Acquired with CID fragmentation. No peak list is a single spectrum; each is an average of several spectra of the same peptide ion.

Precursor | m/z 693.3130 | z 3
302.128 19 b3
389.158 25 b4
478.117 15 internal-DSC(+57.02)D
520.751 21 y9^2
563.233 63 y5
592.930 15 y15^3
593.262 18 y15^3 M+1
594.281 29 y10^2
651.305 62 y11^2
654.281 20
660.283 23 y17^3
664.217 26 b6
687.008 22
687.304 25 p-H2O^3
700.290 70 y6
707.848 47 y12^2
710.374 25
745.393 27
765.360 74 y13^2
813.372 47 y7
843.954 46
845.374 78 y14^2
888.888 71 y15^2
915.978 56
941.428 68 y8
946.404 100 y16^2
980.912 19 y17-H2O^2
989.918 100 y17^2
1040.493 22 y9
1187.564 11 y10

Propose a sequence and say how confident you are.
{"VSDSC(+57.02)DLNFVQLHGDESR": "very high, 99%"}